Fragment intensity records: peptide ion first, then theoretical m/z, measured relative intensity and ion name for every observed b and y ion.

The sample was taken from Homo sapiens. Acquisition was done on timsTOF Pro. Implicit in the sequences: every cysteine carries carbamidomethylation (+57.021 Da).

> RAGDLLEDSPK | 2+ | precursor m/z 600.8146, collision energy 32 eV
mass_to_charge 244.166 | relInt 74 | ion y2 / mass_to_charge 331.198 | relInt 64 | ion y3 / mass_to_charge 400.194 | relInt 53 | ion b4 / mass_to_charge 446.225 | relInt 40 | ion y4 / mass_to_charge 513.278 | relInt 43 | ion b5 /
mass_to_charge 626.362 | relInt 30 | ion b6 / mass_to_charge 755.405 | relInt 21 | ion b7 / mass_to_charge 801.435 | relInt 30 | ion y7 / mass_to_charge 870.432 | relInt 44 | ion b8 / mass_to_charge 957.464 | relInt 100 | ion b9 /
mass_to_charge 1054.516 | relInt 33 | ion b10

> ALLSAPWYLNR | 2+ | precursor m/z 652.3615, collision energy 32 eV
mass_to_charge 385.245 | relInt 100 | ion b4 / mass_to_charge 402.246 | relInt 43 | ion y3 / mass_to_charge 565.309 | relInt 83 | ion y4 / mass_to_charge 751.389 | relInt 30 | ion y5 / mass_to_charge 848.441 | relInt 55 | ion y6 /
mass_to_charge 919.478 | relInt 51 | ion y7 / mass_to_charge 1006.510 | relInt 51 | ion y8 / mass_to_charge 1119.595 | relInt 32 | ion y9

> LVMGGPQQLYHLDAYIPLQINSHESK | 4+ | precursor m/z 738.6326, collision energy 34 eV
mass_to_charge 500.246 | relInt 44 | ion y4 / mass_to_charge 528.278 | relInt 11 | ion y9(2+) / mass_to_charge 576.804 | relInt 76 | ion y10(2+) / mass_to_charge 587.278 | relInt 36 | ion y5 / mass_to_charge 633.346 | relInt 100 | ion y11(2+) /
mass_to_charge 701.321 | relInt 34 | ion y6 / mass_to_charge 814.405 | relInt 20 | ion y7 / mass_to_charge 942.464 | relInt 36 | ion y8 / mass_to_charge 1055.548 | relInt 11 | ion y9 / mass_to_charge 1152.601 | relInt 51 | ion y10 /
mass_to_charge 1265.685 | relInt 34 | ion y11

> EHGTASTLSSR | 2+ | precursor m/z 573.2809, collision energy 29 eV
mass_to_charge 267.109 | relInt 90 | ion b2 / mass_to_charge 462.267 | relInt 97 | ion y4 / mass_to_charge 563.315 | relInt 72 | ion y5 / mass_to_charge 650.347 | relInt 47 | ion y6 / mass_to_charge 684.295 | relInt 15 | ion b7 /
mass_to_charge 721.384 | relInt 100 | ion y7 / mass_to_charge 822.432 | relInt 15 | ion y8 / mass_to_charge 879.453 | relInt 67 | ion y9

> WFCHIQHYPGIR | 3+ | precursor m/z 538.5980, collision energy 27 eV
mass_to_charge 221.642 | relInt 34 | ion y4(2+) / mass_to_charge 288.203 | relInt 7 | ion y2 / mass_to_charge 345.224 | relInt 29 | ion y3 / mass_to_charge 371.703 | relInt 25 | ion y6(2+) / mass_to_charge 442.277 | relInt 100 | ion y4 /
mass_to_charge 492.275 | relInt 86 | ion y8(2+) / mass_to_charge 560.804 | relInt 22 | ion y9(2+) / mass_to_charge 586.758 | relInt 49 | ion b8(2+) / mass_to_charge 605.341 | relInt 39 | ion y5 / mass_to_charge 640.819 | relInt 7 | ion y10(2+) /
mass_to_charge 714.354 | relInt 35 | ion y11(2+) / mass_to_charge 742.399 | relInt 28 | ion y6 / mass_to_charge 744.329 | relInt 13 | ion b5 / mass_to_charge 870.458 | relInt 36 | ion y7 / mass_to_charge 872.387 | relInt 24 | ion b6 /
mass_to_charge 983.542 | relInt 27 | ion y8 / mass_to_charge 1120.601 | relInt 8 | ion y9 / mass_to_charge 1172.509 | relInt 7 | ion b8

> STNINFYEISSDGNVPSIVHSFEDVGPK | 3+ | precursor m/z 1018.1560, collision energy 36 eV
mass_to_charge 303.130 | relInt 34 | ion b3 / mass_to_charge 400.255 | relInt 4 | ion y4 / mass_to_charge 416.214 | relInt 100 | ion b4 / mass_to_charge 508.246 | relInt 49 | ion y9(2+) / mass_to_charge 530.257 | relInt 23 | ion b5 /
mass_to_charge 677.325 | relInt 28 | ion b6 / mass_to_charge 706.364 | relInt 32 | ion y13(2+) / mass_to_charge 755.899 | relInt 45 | ion y14(2+) / mass_to_charge 840.389 | relInt 23 | ion b7 / mass_to_charge 841.431 | relInt 29 | ion y16(2+) /
mass_to_charge 942.460 | relInt 17 | ion y18(2+) / mass_to_charge 969.431 | relInt 4 | ion b8 / mass_to_charge 985.976 | relInt 25 | ion y19(2+) / mass_to_charge 1015.484 | relInt 18 | ion y9 / mass_to_charge 1042.518 | relInt 23 | ion y20(2+) /
mass_to_charge 1082.515 | relInt 16 | ion b9 / mass_to_charge 1107.040 | relInt 20 | ion y21(2+) / mass_to_charge 1114.553 | relInt 17 | ion y10 / mass_to_charge 1169.547 | relInt 18 | ion b10 / mass_to_charge 1188.571 | relInt 33 | ion y22(2+) /
mass_to_charge 1262.106 | relInt 16 | ion y23(2+) / mass_to_charge 1319.127 | relInt 33 | ion y24(2+) / mass_to_charge 1327.106 | relInt 15 | ion b24(2+) / mass_to_charge 1371.606 | relInt 23 | ion b12 / mass_to_charge 1375.669 | relInt 9 | ion y25(2+) /
mass_to_charge 1411.722 | relInt 14 | ion y13 / mass_to_charge 1428.628 | relInt 23 | ion b13 / mass_to_charge 1432.691 | relInt 33 | ion y26(2+) / mass_to_charge 1641.739 | relInt 9 | ion b15

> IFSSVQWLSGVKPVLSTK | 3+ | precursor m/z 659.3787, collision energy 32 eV
mass_to_charge 508.311 | relInt 86 | ion y10(2+) / mass_to_charge 644.398 | relInt 72 | ion y6 / mass_to_charge 657.893 | relInt 88 | ion y12(2+) / mass_to_charge 721.922 | relInt 84 | ion y13(2+) / mass_to_charge 771.456 | relInt 91 | ion y14(2+) /
mass_to_charge 772.493 | relInt 59 | ion y7 / mass_to_charge 814.972 | relInt 100 | ion y15(2+) / mass_to_charge 858.488 | relInt 83 | ion y16(2+) / mass_to_charge 928.583 | relInt 34 | ion y9 / mass_to_charge 932.022 | relInt 62 | ion y17(2+) /
mass_to_charge 1015.615 | relInt 34 | ion y10 / mass_to_charge 1128.699 | relInt 55 | ion y11 / mass_to_charge 1314.778 | relInt 45 | ion y12

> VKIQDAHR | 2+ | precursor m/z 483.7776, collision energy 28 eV
mass_to_charge 312.178 | relInt 43 | ion y2 / mass_to_charge 383.215 | relInt 55 | ion y3 / mass_to_charge 498.242 | relInt 93 | ion y4 / mass_to_charge 626.300 | relInt 79 | ion y5 / mass_to_charge 739.385 | relInt 100 | ion y6 /
mass_to_charge 792.436 | relInt 31 | ion b7 / mass_to_charge 867.480 | relInt 27 | ion y7

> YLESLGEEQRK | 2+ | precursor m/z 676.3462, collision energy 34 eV
mass_to_charge 277.155 | relInt 87 | ion b2 / mass_to_charge 406.197 | relInt 47 | ion b3 / mass_to_charge 431.272 | relInt 35 | ion y3 / mass_to_charge 493.229 | relInt 47 | ion b4 / mass_to_charge 560.315 | relInt 24 | ion y4 /
mass_to_charge 663.335 | relInt 54 | ion b6 / mass_to_charge 689.358 | relInt 21 | ion y5 / mass_to_charge 746.379 | relInt 100 | ion y6 / mass_to_charge 859.463 | relInt 46 | ion y7 / mass_to_charge 946.495 | relInt 87 | ion y8 /
mass_to_charge 1049.479 | relInt 24 | ion b9 / mass_to_charge 1075.538 | relInt 59 | ion y9